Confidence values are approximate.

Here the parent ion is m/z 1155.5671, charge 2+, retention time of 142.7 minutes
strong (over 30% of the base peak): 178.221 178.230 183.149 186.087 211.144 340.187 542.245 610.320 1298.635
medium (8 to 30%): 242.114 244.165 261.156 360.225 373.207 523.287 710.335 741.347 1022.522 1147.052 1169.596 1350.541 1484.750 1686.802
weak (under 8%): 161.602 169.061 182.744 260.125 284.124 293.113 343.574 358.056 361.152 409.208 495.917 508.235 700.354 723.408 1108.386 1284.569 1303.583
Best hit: GQVPLESDSVEFNNAISYVNK - firm, 99%
Modified residues: none; Calculated monoisotopic mass: 2309.1176 Da; Protein match: Paired amphipathic helix protein Sin3b (Sin3b, Q62141); Residues: 143-163; Measured neutral mass: 2309.120 Da
Peak assignments: 261.156 = y2+; 360.225 = y3+; 523.287 = y4+; 610.320 = y5+; 723.408 = y6+; 1022.522 = y9+; 1169.596 = y10+; 1298.635 = y11+; 1484.750 = y13+; 1686.802 = y15+; 186.087 = b2+; 169.061 = b2-NH3+; 1147.052 = prec-NH3++; 183.149 = int(PL-CO); 211.144 = int(PL); 340.187 = int(PLE); 542.245 = int(PLESD)

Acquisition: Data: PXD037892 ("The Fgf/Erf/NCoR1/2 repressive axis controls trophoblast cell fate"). The sample is from Mus musculus. The study asks how Fgf/Erk signalling inhibition in mouse trophoblast stem cells turns the repressor Erf into a partner of the NCoR1/2 co-repressor complex to drive differentiation. Flag-tagged Erf or Tbl1x was pulled down from nuclear extracts of PD0325901-treated cells and interactors were identified by mass spectrometry. These two runs are Tbl1x-3xFlag pull-downs after PD treatment. Sample conditions: strain: TSGFP trophoblast stem cell line; material: trophoblast stem cells; genotype: Tbl1x-3xFlag overexpression; treatment: PD0325901; dose: 3 µM; extract: anti-FLAG co-immunoprecipitation of nuclear extract, on-bead digest; method: Orbitrap Fusion Lumos. Cleavage enzyme: trypsin. The experiment used HCD for fragmentation.